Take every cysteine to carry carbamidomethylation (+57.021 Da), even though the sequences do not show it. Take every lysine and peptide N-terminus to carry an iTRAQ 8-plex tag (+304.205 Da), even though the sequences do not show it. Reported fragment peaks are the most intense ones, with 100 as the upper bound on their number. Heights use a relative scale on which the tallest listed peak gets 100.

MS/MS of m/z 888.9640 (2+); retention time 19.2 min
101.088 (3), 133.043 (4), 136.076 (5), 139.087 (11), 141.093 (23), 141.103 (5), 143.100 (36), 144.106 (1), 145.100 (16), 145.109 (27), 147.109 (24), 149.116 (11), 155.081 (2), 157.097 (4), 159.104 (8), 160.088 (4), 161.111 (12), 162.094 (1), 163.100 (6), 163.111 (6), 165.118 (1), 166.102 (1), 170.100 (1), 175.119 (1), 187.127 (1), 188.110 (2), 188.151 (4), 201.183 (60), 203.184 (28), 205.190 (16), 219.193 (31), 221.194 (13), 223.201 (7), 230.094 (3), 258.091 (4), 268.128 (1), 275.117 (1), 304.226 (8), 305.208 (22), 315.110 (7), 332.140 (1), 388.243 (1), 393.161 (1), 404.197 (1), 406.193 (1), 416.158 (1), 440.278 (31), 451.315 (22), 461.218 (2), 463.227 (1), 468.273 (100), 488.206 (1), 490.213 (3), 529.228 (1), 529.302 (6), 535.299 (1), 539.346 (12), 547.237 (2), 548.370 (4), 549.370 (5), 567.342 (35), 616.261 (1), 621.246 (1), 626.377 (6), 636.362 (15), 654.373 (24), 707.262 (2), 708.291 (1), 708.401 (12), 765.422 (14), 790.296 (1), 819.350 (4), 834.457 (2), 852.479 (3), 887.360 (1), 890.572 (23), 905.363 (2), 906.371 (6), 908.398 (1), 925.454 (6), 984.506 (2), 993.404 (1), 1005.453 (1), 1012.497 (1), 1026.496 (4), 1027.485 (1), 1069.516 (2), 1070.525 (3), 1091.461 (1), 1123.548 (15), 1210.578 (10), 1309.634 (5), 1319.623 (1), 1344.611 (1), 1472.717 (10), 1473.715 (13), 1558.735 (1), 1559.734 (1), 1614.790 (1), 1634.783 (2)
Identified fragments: 133.043 [immonium C(cam)], 136.076 [immonium Y], 305.208 [intact tag], 315.110 [int. CGP], 416.158 [int. PTCG], 440.278 [a1], 451.315 [y1], 463.227 [y5^2], 468.273 [b1], 539.346 [a2], 567.342 [b2], 626.377 [a3], 636.362 [b3-H2O], 654.373 [b3], 708.401 [y3], 765.422 [y4], 834.457 [b5-H2O], 852.479 [b5], 925.454 [y5], 984.506 [a6], 1012.497 [b6], 1026.496 [y6], 1069.516 [b7], 1123.548 [y7], 1210.578 [y8], 1309.634 [y9]
Proposed sequence: YVSPTCGPCK
Certainty: 0.99
Alternative assignments: none
PTMs: only the fixed ones
Molecular formula: C63[13C]14H125N19[15N]2O22S2
Theoretical neutral mass: 1775.9160 Da
Precursor error: -1.4 ppm
Intensity explained: 42%
Protein: Thioredoxin reductase (MAE_52800, B0JY64)

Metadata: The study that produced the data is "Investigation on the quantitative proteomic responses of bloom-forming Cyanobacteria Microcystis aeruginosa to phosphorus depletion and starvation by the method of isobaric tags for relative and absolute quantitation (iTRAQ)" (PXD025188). Taxon: Microcystis aeruginosa. Sample details: strain: FACHB-905; material: cells; medium: BG-11 with varied phosphorus; time: 7 days; mixed conditions: phosphorus 5.4 mg/L (2 replicates), 0.054 mg/L (3 replicates), 0 mg/L (3 replicates); fraction: SCX fraction 7. The digest was prepared with trypsin. Data were collected with HCD fragmentation on Q Exactive HF.